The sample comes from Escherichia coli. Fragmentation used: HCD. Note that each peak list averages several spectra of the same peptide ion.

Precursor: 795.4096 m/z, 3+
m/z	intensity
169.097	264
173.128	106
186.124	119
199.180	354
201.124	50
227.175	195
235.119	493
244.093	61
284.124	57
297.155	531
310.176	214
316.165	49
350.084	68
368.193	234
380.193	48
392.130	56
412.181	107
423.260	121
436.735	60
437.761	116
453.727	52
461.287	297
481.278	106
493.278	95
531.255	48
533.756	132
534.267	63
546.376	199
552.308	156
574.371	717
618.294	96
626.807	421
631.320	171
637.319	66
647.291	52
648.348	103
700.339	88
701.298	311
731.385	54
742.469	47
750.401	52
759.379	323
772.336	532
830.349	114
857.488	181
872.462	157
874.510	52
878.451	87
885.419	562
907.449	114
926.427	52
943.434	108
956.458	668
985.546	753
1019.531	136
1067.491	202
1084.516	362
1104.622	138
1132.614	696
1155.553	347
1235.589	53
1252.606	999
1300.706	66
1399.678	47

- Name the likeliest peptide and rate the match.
  LLPHIPADQFPAQALAC[Methylthio]ELYK [confident]

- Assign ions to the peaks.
  y2 +YK 310.176 | y3 +L 423.260 | y4 +E 552.308 | y5 +C[Methylthio] 701.298 | y6 +A 772.336 | y7 +L 885.419 | y8 +A 956.458 | y9 +Q 1084.516 | y10 +A 1155.553 | y11 +P 1252.606 | y11++ 626.807 | y12 +F 1399.678 | y12++ 700.339 | b2 +LL 227.175 | b4 +PH 461.287 | b5 +I 574.371 | b8 +PAD 857.488 | b9 +Q 985.546 | b9++ 493.278 | b10 +F 1132.614 | b12 +PA 1300.706 | b14++ +QA 750.401 | y9-NH3 1067.491 | y9-H2O++ 533.756 | y11-NH3 1235.589 | y11-NH3++ 618.294 | a2 199.180 | a5 546.376 | a10 1104.622 | internal PA 169.097 | internal PH 235.119 | internal DQ 244.093 | internal PAD 284.124 | internal PAQ 297.155 | internal FPA 316.165 | internal AC[Methylthio]E 350.084 | internal PAQA 368.193 | internal C[Methylthio]EL 392.130 | internal PADQ 412.181 | internal PAQAL 481.278 | internal PHIPAD 631.320 | y9-H2O++ 13C 534.267

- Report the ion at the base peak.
  The signal at m/z 1252.606 is annotated y11: the last 11 residues (PAQALACELYK), charge 1+.

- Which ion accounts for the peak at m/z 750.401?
  At m/z 750.401 the ion is b14++, which denotes the first 14 residues (LLPHIPADQFPAQA), charge 2+.

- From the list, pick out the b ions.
  b2, b4, b5, b8, b9, b10, b12 and b14.

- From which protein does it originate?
  Tryptophanase (tnaA, P0A853), residues 367 to 387.